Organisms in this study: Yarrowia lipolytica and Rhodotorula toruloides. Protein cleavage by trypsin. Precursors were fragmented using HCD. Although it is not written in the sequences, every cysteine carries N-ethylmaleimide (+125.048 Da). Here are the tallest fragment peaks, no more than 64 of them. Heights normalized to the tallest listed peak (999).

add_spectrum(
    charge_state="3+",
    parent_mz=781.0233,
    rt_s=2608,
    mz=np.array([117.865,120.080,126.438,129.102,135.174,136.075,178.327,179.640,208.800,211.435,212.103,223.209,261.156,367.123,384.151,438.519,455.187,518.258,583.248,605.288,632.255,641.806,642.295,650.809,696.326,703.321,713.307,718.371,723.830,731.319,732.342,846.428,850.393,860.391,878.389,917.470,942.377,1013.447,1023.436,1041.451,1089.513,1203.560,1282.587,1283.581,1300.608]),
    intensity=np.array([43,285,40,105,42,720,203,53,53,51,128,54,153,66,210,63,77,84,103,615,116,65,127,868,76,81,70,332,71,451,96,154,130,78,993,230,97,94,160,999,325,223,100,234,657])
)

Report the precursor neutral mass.
With 1.00728 as the proton mass, (m/z − 1.00728) × 3 = 2340.048 Da.

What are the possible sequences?
KEDGSDVFYPNGDAQISQENK (confidence 0.99)

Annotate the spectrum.
  261.156 y2
  518.258 y4
  605.288 y5
  718.371 y6
  846.428 y7
  917.470 y8
  1089.513 y10
  1203.560 y11
  1300.608 y12
  650.809 y12^2
  732.342 y13^2
  632.255 b6
  731.319 b7
  878.389 b8
  1041.451 b9
  129.102 y1-H2O
  1283.581 y12-NH3
  641.806 y12-H2O^2
  642.295 y12-NH3^2
  723.830 y13-NH3^2
  713.307 b7-H2O
  1023.436 b9-H2O
  703.321 a7
  850.393 a8
  212.103 internal PN
  384.151 internal PNGD
  455.187 internal PNGDA
  583.248 internal PNGDAQ
  120.080 F immonium
  136.075 Y immonium

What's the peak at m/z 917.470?
At m/z 917.470 the ion is y8, which denotes the last 8 residues (AQISQENK), charge 1+.